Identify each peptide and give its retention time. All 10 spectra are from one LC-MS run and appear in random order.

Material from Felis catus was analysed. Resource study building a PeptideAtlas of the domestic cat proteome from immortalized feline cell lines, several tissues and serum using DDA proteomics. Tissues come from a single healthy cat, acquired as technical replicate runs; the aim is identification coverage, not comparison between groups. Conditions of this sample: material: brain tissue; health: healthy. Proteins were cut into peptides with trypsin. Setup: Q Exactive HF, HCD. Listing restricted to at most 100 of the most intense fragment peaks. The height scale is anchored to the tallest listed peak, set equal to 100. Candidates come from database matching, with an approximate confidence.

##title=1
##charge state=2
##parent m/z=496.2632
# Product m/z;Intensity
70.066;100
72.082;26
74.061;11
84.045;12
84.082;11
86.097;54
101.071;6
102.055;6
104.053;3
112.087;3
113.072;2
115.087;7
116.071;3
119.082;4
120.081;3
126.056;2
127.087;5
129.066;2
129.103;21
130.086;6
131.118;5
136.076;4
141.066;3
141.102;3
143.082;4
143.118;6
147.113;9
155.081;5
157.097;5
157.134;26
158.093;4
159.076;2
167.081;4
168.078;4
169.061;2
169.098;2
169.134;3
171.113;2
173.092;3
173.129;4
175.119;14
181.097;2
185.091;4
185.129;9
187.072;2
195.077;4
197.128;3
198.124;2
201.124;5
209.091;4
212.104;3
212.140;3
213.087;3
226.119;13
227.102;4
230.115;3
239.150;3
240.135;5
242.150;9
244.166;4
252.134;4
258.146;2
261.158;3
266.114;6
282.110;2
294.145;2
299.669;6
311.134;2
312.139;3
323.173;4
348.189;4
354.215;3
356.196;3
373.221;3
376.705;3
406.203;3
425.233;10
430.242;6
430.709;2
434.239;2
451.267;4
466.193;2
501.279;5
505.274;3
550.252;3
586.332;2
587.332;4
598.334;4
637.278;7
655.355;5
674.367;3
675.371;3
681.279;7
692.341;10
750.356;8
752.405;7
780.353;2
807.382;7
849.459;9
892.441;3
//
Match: ALGISSDSNK - 0.99
Annotated peaks:
86.10: immonium L/I
157.13: a(2)
129.10: y(1)-H2O
84.08: immonium K-NH3
242.15: b(3)
147.11: y(1)
185.13: b(2)
750.36: y(7)
807.38: y(8)
637.28: y(6)
130.09: y(1)-NH3
240.14: internal GIS-H2O
348.19: y(3)
550.25: y(5)
261.16: y(2)
258.15: internal GIS
RT: 12.0 min

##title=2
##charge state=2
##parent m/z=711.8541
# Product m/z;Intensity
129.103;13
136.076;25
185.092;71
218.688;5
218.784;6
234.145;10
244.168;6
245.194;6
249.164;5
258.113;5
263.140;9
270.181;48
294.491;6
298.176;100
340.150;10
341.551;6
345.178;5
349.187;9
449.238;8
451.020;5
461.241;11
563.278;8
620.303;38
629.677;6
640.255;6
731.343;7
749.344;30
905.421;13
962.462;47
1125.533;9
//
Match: (+42.01)-AALYGGVEGGGSQSK - 0.99
Annotated peaks:
298.18: b(3)
185.09: b(2)
270.18: a(3)
962.46: y(11)
620.30: y(7)
749.34: y(8)
136.08: immonium Y
905.42: y(10)
129.10: y(1)-H2O
461.24: b(4)
234.15: y(2)
1125.53: y(12)
449.24: y(4)
563.28: y(6)
731.34: y(8)-H2O
345.18: y(3)-NH3
RT: 72.8 min

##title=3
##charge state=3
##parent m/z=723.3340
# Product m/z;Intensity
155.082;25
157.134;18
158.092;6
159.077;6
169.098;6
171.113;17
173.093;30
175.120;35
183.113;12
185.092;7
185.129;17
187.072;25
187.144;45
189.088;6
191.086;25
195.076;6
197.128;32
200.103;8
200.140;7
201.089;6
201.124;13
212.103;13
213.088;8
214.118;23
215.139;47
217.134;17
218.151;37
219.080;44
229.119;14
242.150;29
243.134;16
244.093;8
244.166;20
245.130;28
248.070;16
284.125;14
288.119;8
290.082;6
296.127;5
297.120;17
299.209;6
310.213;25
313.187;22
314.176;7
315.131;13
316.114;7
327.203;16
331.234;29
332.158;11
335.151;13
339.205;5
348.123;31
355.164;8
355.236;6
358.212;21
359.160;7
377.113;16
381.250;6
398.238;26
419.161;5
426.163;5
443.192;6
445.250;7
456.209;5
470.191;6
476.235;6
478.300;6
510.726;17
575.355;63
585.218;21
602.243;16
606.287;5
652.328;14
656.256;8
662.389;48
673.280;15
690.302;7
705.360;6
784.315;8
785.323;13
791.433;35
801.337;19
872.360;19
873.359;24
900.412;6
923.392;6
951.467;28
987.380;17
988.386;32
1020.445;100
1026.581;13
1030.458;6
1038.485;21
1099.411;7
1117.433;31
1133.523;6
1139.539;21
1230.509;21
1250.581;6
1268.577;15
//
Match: ATGEENAQVETSC(+57.02)ESPFLAK - 0.99
Annotated peaks:
575.36: y(5)
662.39: y(6)
218.15: y(2)
791.43: y(7)
173.09: b(2)
331.23: y(3)
951.47: y(8)
155.08: b(2)-H2O
1038.49: y(9)
358.21: internal PFL
585.22: b(6)-NH3
1139.54: y(10)
801.34: b(8)
297.12: internal ENA-H2O
602.24: b(6)
377.11: internal SC(+57.02)E
1268.58: y(11)
673.28: b(7)
212.10: b(3)-H2O
315.13: internal ENA
201.12: y(2)-NH3
332.16: internal SPF
656.26: b(7)-NH3
784.32: b(8)-NH3
288.12: internal TGE
316.11: internal GEE
359.16: b(4)
200.14: y(2)-H2O
900.41: b(9)
443.19: internal ENAQ
478.30: y(4)
476.24: y(8) 2+
1250.58: y(11)-H2O
470.19: b(5)-H2O
RT: 148.9 min

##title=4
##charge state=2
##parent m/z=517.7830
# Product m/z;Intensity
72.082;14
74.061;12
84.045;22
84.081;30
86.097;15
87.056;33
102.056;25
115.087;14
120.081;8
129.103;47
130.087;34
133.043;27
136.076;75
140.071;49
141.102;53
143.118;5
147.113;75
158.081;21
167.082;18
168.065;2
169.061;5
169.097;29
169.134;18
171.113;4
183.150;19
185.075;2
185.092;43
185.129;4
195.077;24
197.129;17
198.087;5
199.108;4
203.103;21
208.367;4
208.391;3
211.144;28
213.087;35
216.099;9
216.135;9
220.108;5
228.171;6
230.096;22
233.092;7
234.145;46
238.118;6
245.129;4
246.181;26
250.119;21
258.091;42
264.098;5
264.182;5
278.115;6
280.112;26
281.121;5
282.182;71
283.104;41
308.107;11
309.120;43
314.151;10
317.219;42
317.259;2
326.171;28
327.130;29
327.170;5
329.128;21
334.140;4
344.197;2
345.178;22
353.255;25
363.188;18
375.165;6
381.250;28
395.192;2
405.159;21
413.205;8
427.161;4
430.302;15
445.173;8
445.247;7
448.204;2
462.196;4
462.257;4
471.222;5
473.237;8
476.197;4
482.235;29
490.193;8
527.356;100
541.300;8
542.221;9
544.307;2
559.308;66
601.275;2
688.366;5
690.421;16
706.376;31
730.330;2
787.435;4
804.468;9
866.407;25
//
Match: ETNYPLAVK - 0.99
Annotated peaks:
527.36: y(5)
136.08: immonium Y
147.11: y(1)
282.18: internal PLA
129.10: y(1)-H2O
317.22: y(3)
213.09: b(2)-H2O
130.09: y(1)-NH3
87.06: immonium N
84.08: immonium K-NH3
327.13: b(3)-H2O
381.25: internal PLAV
246.18: y(2)
102.06: a(1)
84.05: immonium E-H2O
203.10: a(2)
690.42: y(6)
86.10: immonium L/I
430.30: y(4)
72.08: immonium V
74.06: immonium T
804.47: y(7)
490.19: b(4)-H2O
445.25: internal YPLA
228.17: y(2)-H2O
375.17: internal NYP
264.18: y(5) 2+
787.44: y(7)-NH3
RT: 28.2 min

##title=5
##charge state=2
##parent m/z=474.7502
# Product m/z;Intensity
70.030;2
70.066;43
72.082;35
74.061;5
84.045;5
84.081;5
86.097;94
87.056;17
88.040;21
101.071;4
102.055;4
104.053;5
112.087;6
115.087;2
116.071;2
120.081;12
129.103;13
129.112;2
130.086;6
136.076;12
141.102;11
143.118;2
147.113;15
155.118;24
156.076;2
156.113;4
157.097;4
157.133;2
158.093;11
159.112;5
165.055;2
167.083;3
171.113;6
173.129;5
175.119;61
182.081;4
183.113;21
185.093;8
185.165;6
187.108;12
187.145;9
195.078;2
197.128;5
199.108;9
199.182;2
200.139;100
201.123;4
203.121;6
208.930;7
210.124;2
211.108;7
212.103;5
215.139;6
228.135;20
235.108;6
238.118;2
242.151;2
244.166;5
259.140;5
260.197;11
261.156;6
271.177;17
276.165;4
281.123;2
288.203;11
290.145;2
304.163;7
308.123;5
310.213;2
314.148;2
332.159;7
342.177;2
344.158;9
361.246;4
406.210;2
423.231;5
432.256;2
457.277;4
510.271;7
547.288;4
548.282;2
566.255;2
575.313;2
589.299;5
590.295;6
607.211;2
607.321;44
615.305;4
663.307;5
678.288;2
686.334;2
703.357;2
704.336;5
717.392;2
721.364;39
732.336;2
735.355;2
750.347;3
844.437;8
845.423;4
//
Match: NINPSFTR - 0.99
Annotated peaks:
200.14: a(2)
86.10: immonium L/I
175.12: y(1)
607.32: y(5)
70.07: immonium P
721.36: y(6)
228.14: b(2)
87.06: a(1)
120.08: immonium F
158.09: y(1)-NH3
185.09: internal PS
304.16: y(5) 2+
332.16: internal PSF
510.27: y(4)
211.11: b(2)-NH3
235.11: internal SF
112.09: immonium R-NH3
590.30: y(5)-NH3
212.10: internal NP
704.34: y(6)-NH3
423.23: y(3)
74.06: immonium T
259.14: y(2)-NH3
276.17: y(2)
157.10: internal PS-CO
167.08: internal PS-H2O
703.36: y(6)-H2O
210.12: b(2)-H2O
342.18: b(3)
314.15: internal PSF-H2O
406.21: y(3)-NH3
129.11: immonium R
RT: 154.8 min

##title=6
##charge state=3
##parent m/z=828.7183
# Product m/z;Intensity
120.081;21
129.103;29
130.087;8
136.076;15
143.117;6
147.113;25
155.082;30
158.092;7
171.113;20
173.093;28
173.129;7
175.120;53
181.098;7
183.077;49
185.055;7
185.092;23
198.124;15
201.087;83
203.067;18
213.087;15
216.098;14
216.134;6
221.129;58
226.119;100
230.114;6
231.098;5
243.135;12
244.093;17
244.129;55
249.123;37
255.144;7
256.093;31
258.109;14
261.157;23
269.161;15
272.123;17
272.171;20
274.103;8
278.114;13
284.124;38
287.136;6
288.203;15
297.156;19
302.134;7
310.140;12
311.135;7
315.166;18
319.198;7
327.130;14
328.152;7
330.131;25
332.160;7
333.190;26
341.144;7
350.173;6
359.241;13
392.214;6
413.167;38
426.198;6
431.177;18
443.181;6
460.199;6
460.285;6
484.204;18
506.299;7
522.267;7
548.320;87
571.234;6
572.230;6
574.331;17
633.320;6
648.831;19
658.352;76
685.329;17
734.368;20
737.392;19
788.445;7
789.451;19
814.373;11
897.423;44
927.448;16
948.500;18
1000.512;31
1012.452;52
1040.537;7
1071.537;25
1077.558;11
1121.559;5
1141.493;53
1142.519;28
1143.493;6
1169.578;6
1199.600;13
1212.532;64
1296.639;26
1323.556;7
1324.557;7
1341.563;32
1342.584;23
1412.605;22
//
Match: (+42.01)-SAETASGPTEDQVEILEYNFNK - 0.99
Annotated peaks:
201.09: b(2)
244.13: y(2)-NH3
183.08: b(2)-H2O
413.17: b(4)-H2O
129.10: y(1)-H2O
1142.52: y(20) 2+
173.09: a(2)
330.13: b(3)
147.11: y(1)
261.16: y(2)
120.08: immonium F
484.20: b(5)-H2O
431.18: b(4)
685.33: y(5)
927.45: y(7)
136.08: immonium Y
216.10: internal ASG
310.14: internal PTE-H2O
814.37: y(6)
130.09: y(1)-NH3
328.15: internal PTE
522.27: y(4)
1040.54: y(8)
302.13: a(3)
1169.58: y(9)
571.23: b(6)-H2O
Apparently also in the isolation window: GSVAEAEDC(+57.02)YNTALR, 2+, precursor 828.38. Ions: y(1) 175.12, y(2) 288.20, b(4) 315.17, y(3) 359.24, y(4) 460.29, y(5) 574.33, y(6) 737.39, y(7) 897.42, y(8) 1012.45, y(9) 1141.49, y(10) 1212.53, y(12) 1412.61
RT: 144.1 min

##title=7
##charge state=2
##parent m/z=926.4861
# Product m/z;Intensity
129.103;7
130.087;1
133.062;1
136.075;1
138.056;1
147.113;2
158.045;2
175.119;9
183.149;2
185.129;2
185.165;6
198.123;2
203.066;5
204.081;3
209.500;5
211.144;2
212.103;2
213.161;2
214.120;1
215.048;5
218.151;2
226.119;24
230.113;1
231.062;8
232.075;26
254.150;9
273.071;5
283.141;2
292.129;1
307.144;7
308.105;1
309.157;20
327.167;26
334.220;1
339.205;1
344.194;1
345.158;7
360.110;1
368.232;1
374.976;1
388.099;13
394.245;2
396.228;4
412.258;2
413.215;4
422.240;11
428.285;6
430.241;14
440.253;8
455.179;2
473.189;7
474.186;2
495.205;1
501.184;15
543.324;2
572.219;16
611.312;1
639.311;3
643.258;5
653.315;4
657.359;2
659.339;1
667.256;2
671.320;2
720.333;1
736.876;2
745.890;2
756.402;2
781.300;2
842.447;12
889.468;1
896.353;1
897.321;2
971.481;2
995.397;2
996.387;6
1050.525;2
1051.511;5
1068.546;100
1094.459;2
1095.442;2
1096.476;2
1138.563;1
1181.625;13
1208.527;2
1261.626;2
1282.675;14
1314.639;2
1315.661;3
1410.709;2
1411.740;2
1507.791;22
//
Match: AC(+57.02)LPQTLPEGGANLPSAR - 0.99
Annotated peaks:
1068.55: y(11)
232.08: b(2)
327.17: internal PQT
226.12: internal PQ
1507.79: y(15)
309.16: internal PQT-H2O
430.24: y(4)
1282.68: y(13)
1181.63: y(12)
842.45: y(9)
175.12: y(1)
440.25: internal LPQT
345.16: b(3)
1051.51: y(11)-NH3
653.32: b(6)-H2O
413.22: y(4)-NH3
204.08: a(2)
198.12: internal PQ-CO
211.14: internal LP
1050.53: y(11)-H2O
657.36: y(6)
671.32: b(6)
212.10: internal QT-H2O
745.89: y(15)-NH3 2+
543.32: y(5)
971.48: y(10)
183.15: internal LP-CO
339.21: internal LPQ
230.11: internal QT
RT: 154.5 min

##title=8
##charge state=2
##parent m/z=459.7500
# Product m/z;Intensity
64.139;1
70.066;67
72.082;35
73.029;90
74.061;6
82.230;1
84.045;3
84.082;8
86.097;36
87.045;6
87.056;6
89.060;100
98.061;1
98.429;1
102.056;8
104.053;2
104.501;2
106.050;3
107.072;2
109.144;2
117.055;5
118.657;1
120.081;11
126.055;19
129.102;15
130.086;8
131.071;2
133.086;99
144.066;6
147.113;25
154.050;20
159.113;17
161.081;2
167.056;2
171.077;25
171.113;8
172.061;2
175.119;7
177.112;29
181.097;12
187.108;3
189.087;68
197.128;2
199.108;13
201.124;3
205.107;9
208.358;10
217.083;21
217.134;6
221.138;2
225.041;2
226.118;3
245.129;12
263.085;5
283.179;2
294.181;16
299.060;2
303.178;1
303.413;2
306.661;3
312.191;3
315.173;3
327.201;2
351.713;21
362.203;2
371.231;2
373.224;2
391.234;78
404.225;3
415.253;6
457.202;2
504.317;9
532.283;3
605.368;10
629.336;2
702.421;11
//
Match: SEPTIPFK - 0.99
Annotated peaks:
391.23: y(3)
189.09: a(2)
70.07: immonium P
86.10: immonium L/I
147.11: y(1)
217.08: b(2)
351.71: y(6) 2+
294.18: y(2)
129.10: y(1)-H2O
702.42: y(6)
120.08: immonium F
605.37: y(5)
504.32: y(4)
102.06: immonium E
130.09: y(1)-NH3
84.08: immonium K-NH3
74.06: immonium T
312.19: internal PTI
84.05: immonium E-H2O
373.22: y(3)-H2O
RT: 44.2 min

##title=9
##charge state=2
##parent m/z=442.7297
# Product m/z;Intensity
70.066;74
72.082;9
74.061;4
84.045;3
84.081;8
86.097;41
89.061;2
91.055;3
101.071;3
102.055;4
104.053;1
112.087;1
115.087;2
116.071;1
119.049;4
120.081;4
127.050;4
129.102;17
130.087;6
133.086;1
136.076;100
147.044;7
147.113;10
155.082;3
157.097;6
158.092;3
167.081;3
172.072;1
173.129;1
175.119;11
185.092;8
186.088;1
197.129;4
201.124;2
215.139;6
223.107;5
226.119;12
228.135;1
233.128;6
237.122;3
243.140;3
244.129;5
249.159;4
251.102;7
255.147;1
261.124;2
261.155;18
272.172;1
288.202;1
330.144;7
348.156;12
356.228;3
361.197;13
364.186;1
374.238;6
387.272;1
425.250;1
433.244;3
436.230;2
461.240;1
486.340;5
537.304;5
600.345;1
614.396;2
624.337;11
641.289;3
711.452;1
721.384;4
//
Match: YPSYINK - 0.99
Annotated peaks:
136.08: immonium Y
70.07: immonium P
86.10: immonium L/I
261.16: y(2)
129.10: y(1)-H2O
361.20: y(6) 2+
348.16: b(3)
624.34: y(5)
147.11: y(1)
84.08: immonium K-NH3
185.09: internal PS
330.14: b(3)-H2O
251.10: internal SY
130.09: y(1)-NH3
157.10: internal PS-CO
374.24: y(3)
233.13: a(2)
537.30: y(4)
223.11: internal SY-CO
244.13: y(2)-NH3
721.38: y(6)
356.23: y(3)-H2O
167.08: internal PS-H2O
261.12: b(2)
228.14: internal IN
461.24: internal PSYI
364.19: internal SYI
RT: 144.6 min

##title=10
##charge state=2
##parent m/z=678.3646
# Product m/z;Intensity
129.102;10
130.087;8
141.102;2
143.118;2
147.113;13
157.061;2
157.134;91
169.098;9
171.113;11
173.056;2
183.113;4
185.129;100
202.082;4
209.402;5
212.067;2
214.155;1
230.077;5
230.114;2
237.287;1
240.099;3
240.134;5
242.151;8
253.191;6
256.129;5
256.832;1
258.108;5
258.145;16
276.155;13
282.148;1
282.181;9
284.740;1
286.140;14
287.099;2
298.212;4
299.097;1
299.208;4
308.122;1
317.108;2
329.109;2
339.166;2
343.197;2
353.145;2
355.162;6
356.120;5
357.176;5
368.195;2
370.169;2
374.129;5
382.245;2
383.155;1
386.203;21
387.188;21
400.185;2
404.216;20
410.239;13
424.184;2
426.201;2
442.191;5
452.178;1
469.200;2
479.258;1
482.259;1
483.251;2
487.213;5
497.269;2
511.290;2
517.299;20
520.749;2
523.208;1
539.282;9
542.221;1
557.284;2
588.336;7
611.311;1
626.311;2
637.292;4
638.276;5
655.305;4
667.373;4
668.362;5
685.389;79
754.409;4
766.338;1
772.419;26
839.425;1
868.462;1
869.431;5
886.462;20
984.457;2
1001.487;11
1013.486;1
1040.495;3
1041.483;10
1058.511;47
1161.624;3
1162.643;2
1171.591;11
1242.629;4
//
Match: LALGDNSPALQEK - 0.99
Annotated peaks:
185.13: b(2)
157.13: a(2)
685.39: y(6)
1058.51: y(10)
772.42: y(7)
386.20: y(3)-H2O
387.19: y(3)-NH3
404.22: y(3)
517.30: y(4)
886.46: y(8)
258.15: y(2)-H2O
286.14: internal LGD
410.24: internal PALQ
276.16: y(2)
147.11: y(1)
1001.49: y(9)
1171.59: y(11)
171.11: internal LG
1041.48: y(10)-NH3
129.10: y(1)-H2O
282.18: internal PAL
539.28: internal PALQE
169.10: internal PA
130.09: y(1)-NH3
242.15: internal LQ
588.34: y(5)
230.08: internal DN
357.18: internal ALGD
258.11: internal QE
668.36: y(6)-NH3
256.13: internal SPA
374.13: internal GDNS
869.43: y(8)-NH3
202.08: internal NS
667.37: y(6)-H2O
754.41: y(7)-H2O
298.21: b(3)
1242.63: y(12)
1040.50: y(10)-H2O
240.10: internal QE-H2O
317.11: internal DNS
141.10: internal PA-CO
143.12: internal LG-CO
173.06: internal GD
400.19: internal LGDN
520.75: y(10)-H2O 2+
287.10: internal GDN
984.46: y(9)-NH3
343.20: y(6) 2+
230.11: internal QE-CO
214.16: internal LQ-CO
299.10: internal DNS-H2O
839.43: b(9)
RT: 42.8 min